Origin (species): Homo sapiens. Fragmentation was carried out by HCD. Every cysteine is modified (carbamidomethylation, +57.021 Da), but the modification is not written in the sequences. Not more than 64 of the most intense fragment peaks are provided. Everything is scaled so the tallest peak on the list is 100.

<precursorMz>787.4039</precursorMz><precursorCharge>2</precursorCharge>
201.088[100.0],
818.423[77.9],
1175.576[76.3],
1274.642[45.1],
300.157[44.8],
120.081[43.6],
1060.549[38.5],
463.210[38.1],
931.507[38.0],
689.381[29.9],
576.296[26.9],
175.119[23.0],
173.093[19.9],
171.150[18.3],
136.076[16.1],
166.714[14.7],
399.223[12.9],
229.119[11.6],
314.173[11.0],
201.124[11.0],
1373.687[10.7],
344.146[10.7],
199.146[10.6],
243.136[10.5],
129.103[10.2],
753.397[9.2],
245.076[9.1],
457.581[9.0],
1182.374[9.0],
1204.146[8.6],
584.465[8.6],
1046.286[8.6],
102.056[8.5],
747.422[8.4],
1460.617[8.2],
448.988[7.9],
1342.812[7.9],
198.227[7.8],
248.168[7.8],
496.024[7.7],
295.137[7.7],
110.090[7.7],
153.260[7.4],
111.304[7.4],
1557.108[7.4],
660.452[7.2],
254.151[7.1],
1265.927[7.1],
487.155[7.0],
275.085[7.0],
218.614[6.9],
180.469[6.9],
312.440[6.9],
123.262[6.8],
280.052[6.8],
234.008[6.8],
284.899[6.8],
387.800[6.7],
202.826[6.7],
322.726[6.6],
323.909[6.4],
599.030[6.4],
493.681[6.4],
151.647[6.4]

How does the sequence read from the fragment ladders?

Neutral precursor mass: 1572.793 Da, from m/z 787.4039 at charge 2+.

Starting from water plus a proton (19.018), the y series reads from the C-terminus:
y1 175.119: +156.101 = R
y3 463.210: +288.091 = a gap, perhaps C(+57.02) + Q
y4 576.296: +113.086 = L/I
y5 689.381: +113.085 = L/I
y6 818.423: +129.042 = E
y7 931.507: +113.084 = L/I
y8 1060.549: +129.042 = E
y9 1175.576: +115.027 = D
y10 1274.642: +99.066 = V
Going from the last y ion to the whole peptide (MH+): 299.16 = a gap, perhaps L/I + W

Take a proton (1.007) as the start and read the b series from the N-terminus:
b2 201.088: +200.081 = a gap, perhaps A + E
b3 300.157: +99.069 = V
b4 399.223: +99.066 = V

Putting the steps together: [200.081 Da]VVDELELL[288.091 Da]R. This is not a full sequence. Read L as L or I.

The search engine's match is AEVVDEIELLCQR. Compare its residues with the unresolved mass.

200.081: AE, 200.080 by calculation
288.091: C[Carbamidomethyl]Q, 288.089 by calculation
Its calculated mass is 1572.782 Da, and the precursor gives 1572.793.

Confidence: 0.99
Peak labels: 102.056 is immonium E, 171.150 is internal VV-CO, 173.093 is a2, 175.119 is y1, 199.146 is internal VV, 201.088 is b2, 201.124 is internal EV-CO, 229.119 is internal EV, 243.136 is internal EI, 245.076 is internal DE, 300.157 is b3, 314.173 is internal VVD, 344.146 is internal VDE, 399.223 is b4, 463.210 is y3, 576.296 is y4, 689.381 is y5, 818.423 is y6, 931.507 is y7, 1060.549 is y8, 1175.576 is y9, 1274.642 is y10